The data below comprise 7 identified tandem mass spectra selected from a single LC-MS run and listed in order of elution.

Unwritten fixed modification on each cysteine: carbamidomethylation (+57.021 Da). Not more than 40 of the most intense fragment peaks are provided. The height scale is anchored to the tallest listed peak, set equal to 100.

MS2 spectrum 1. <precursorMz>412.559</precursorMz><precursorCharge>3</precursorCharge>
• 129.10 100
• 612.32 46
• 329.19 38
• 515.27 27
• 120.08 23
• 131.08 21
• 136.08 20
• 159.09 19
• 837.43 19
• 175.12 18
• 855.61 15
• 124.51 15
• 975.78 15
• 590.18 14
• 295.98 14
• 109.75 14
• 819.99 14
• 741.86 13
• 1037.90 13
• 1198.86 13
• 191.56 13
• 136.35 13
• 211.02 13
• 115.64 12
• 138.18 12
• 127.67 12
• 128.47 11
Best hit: QAAKPQPWGPR
P(correct): 0.99
Other possibilities: -
Interpreted peaks: y5 at 612.32 | y3 at 329.19 | y4 at 515.27 | imm W at 159.09 | y7 at 837.43 | y1 at 175.12

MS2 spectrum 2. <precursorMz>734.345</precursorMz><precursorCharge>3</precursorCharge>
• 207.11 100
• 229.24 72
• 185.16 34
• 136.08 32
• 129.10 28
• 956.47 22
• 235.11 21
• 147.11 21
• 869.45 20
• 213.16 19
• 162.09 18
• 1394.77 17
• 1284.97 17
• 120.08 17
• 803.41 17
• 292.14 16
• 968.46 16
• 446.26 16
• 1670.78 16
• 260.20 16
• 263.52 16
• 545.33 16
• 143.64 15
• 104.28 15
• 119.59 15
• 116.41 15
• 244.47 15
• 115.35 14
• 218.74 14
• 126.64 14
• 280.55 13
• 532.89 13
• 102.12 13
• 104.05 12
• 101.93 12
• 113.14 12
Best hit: SFSNVTKQDNYNEEVADLK
P(correct): 0.90
Other possibilities: -
Interpreted peaks: a2 at 207.11 | imm Y at 136.08 | y1-18 at 129.10 | b2 at 235.11 | y1 at 147.11 | imm F at 120.08 | y7 at 803.41 | y4 at 446.26 | y2 at 260.20 | y5 at 545.33

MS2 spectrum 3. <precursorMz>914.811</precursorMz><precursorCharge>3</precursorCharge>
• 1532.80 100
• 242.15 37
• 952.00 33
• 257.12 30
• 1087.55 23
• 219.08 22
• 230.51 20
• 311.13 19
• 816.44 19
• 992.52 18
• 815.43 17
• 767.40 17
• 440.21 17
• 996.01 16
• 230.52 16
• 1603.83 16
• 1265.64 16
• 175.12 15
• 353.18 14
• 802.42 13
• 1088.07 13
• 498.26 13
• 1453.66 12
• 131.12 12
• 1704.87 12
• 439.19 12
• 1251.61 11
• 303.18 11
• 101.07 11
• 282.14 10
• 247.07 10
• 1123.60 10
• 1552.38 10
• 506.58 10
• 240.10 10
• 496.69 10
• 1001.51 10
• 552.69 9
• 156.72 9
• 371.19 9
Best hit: LQQQAALSPTTAPAVSSVSKQETIMR
P(correct): 0.90
Other possibilities: -
Interpreted peaks: y14 at 1532.80 | b2 at 242.15 | y18^2+ at 952.00 | internal QQ at 257.12 | y8 at 992.52 | y15 at 1603.83 | y11 at 1265.64 | y1 at 175.12 | b3-17 at 353.18 | y15^2+ at 802.42 | b4 at 498.26 | y16 at 1704.87 | imm Q at 101.07 | internal PTTA at 371.19

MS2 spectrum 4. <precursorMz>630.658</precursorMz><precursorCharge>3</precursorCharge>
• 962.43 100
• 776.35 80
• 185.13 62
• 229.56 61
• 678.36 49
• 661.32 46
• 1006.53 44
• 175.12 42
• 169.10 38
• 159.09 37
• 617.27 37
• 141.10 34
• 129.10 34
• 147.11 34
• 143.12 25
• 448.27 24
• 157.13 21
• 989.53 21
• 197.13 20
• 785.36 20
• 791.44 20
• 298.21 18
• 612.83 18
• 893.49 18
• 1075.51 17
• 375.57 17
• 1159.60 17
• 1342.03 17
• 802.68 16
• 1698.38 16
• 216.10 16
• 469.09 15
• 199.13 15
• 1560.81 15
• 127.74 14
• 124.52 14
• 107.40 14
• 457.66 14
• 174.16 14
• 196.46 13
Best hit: QMASQAPAVNTLTESTLK
P(correct): 0.90
Other possibilities: -
Interpreted peaks: y6 at 678.36 | y9 at 1006.53 | b6 at 617.27 | y1-18 at 129.10 | y1 at 147.11 | y4 at 448.27 | b8 at 785.36 | y7 at 791.44 | y11-17 at 1159.60

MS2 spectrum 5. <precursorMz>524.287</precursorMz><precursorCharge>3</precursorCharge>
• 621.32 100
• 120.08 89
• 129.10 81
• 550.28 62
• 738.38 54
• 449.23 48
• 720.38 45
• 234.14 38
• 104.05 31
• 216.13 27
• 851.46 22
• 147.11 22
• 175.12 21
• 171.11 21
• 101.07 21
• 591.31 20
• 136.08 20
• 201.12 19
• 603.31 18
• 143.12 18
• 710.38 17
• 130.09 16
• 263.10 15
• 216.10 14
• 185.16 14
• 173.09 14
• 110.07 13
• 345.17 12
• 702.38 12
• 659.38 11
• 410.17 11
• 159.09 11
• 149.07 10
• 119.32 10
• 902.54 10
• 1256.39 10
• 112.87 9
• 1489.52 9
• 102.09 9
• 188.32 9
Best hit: ISKFDFLVATSQSK
P(correct): 0.99
Other possibilities: -
Interpreted peaks: y6 at 621.32 | imm F at 120.08 | y1-18 at 129.10 | y5 at 550.28 | b6 at 738.38 | y4 at 449.23 | y7 at 720.38 | y2 at 234.14 | y2-18 at 216.13 | b7 at 851.46 | y1 at 147.11 | internal VA at 171.11 | imm Q at 101.07 | b5 at 591.31 | b2 at 201.12 | y6-18 at 603.31 | internal VA-28 at 143.12 | y1-17 at 130.09 | internal FD at 263.10 | internal SQ at 216.10 | y3-17^2+ at 173.09 | y3-17 at 345.17 | y7-18 at 702.38 | internal FDF at 410.17

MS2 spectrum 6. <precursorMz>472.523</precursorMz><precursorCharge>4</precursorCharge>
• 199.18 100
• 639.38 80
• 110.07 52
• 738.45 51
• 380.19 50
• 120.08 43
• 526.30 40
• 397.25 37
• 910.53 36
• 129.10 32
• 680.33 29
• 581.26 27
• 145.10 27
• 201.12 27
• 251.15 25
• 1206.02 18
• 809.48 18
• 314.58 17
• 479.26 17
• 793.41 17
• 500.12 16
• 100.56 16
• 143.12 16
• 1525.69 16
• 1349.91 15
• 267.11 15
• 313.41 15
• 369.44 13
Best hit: LIDLHTNVATAVLEHIK
P(correct): 0.90
Other possibilities: -
Interpreted peaks: a2 at 199.18 | y5 at 639.38 | imm H at 110.07 | y6 at 738.45 | internal LEH at 380.19 | y4 at 526.30 | y3 at 397.25 | y8 at 910.53 | y1-18 at 129.10 | internal LH at 251.15 | y7 at 809.48 | internal IDLH at 479.26 | internal EH at 267.11

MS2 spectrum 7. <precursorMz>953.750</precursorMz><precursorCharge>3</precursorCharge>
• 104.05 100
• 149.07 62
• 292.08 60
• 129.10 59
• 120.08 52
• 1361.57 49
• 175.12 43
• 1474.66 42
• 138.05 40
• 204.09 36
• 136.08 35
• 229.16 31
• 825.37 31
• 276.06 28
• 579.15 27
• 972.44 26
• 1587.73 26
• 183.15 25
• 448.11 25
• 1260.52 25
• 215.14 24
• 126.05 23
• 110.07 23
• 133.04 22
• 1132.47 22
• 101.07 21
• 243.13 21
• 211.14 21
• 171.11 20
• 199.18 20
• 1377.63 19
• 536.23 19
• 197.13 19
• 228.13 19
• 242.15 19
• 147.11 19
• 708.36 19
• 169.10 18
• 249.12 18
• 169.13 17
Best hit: MCDGDVGASLEHLLTQCFSETFGER
P(correct): 0.90
Other possibilities: -
Interpreted peaks: imm M at 104.05 | b2 at 292.08 | imm F at 120.08 | y11 at 1361.57 | y1 at 175.12 | y12 at 1474.66 | y7 at 825.37 | internal CD at 276.06 | b5 at 579.15 | y8 at 972.44 | y13 at 1587.73 | internal CDGD at 448.11 | y10 at 1260.52 | internal LT at 215.14 | imm H at 110.07 | imm C(cam) at 133.04 | y9 at 1132.47 | imm Q at 101.07 | internal LE at 243.13 | internal LT-18 at 197.13 | internal VGA at 228.13 | internal TF at 249.12

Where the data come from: The origin of the sample is Homo sapiens. The study maps proteins near β-catenin (CTNNB1) in 293T cells by proximity biotinylation. BioID-tagged β-catenin was compared with a BioID-only control after 18 h of biotin labelling. N- and C-terminal TurboID fusions were compared with a TurboID-only control after 0.5 h and 3 h of labelling. The sample was digested using trypsin. Instrument: LTQ Orbitrap Velos; fragmentation: HCD.